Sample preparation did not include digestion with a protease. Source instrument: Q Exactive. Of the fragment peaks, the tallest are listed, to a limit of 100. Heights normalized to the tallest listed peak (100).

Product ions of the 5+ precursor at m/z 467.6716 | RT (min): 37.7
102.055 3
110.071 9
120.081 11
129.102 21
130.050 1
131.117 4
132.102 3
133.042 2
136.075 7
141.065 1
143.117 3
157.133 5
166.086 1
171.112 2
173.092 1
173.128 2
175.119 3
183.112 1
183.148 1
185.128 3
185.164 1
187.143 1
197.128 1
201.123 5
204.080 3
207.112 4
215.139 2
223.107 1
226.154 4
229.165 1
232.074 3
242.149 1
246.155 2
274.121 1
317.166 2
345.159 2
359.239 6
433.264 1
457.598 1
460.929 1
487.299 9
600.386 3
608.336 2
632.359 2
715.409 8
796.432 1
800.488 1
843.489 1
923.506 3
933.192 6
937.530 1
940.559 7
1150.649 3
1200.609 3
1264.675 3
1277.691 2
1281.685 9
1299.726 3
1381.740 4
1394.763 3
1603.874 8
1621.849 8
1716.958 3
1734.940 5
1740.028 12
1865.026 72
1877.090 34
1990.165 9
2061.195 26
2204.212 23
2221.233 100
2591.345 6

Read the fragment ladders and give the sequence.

Precursor m/z 467.6716, charge 5+, neutral mass 2333.322 Da.

Take water plus a proton (19.018) as the start and read the y series from the C-terminus:
y1 175.119: +156.101 = R
y2 246.155: +71.036 = A
y3 359.239: +113.084 = L/I
y4 487.299: +128.060 = Q
y5 600.386: +113.087 = L/I
y6 715.409: +115.023 = D
y7 843.489: +128.080 = K
y8 940.559: +97.070 = P
y? 1740.028: +799.469 = unidentified residues
y? 1877.090: +137.062 = H
y? 1990.165: +113.075 = L/I
y? 2061.195: +71.030 = A
y? 2221.233: +160.038 = C(+57.02)
Beyond the last y ion, up to the whole peptide (MH+): 113.10 = L/I

b ladder, read from the N-terminal end, beginning with a proton (1.007):
b2 274.121: +273.114 = a mass that would fit C(+57.02) + L/I, or S + W
b3 345.159: +71.038 = A
b? 1150.649: +805.490 = unidentified residues
b? 1394.763: +244.114 = a mass that would fit F + P, or L/I + M
b? 1734.940: +340.177 = unidentified residues

From b 1150.649, y 1740.028 and the neutral mass: 555.34 = unidentified residues

Together the steps give LC(+57.02)ALH<555.34><244.114>PKDLQLAR, with each open stretch written as its mass. Leu and Ile weigh the same, so both are written L.

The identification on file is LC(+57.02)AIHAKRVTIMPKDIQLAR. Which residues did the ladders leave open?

AKRVT weighs 555.349, for the gap of 555.34.
IM weighs 244.125, for the gap of 244.114.
Total: 2333.319 Da calculated, 2333.322 Da from the precursor.

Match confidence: 99%
Labelled peaks: 110.071 = immonium H | 133.042 = immonium C(cam) | 157.133 = int(AI-CO) | 173.128 = int(VT-CO) | 175.119 = y1 | 183.112 = int(VT-H2O) | 185.128 = int(AI) | 187.143 = int(TI-CO) | 197.128 = int(TI-H2O) | 201.123 = int(VT) | 204.080 = int(C(+57.02)A-CO) | 215.139 = int(TI) | 226.154 = int(PK) | 232.074 = int(C(+57.02)A) | 242.149 = int(IQ) | 246.155 = y2 | 274.121 = b2 | 317.166 = a3 | 345.159 = b3 | 359.239 = y3 | 487.299 = y4 | 600.386 = y5 | 632.359 = b11++ | 715.409 = y6 | 843.489 = y7 | 940.559 = y8 | 1150.649 = b10 | 1394.763 = b12 | 1716.958 = b15-H2O | 1734.940 = b15 | 1740.028 = y15 | 1877.090 = y16 | 1990.165 = y17 | 2061.195 = y18 | 2204.212 = y19-NH3 | 2221.233 = y19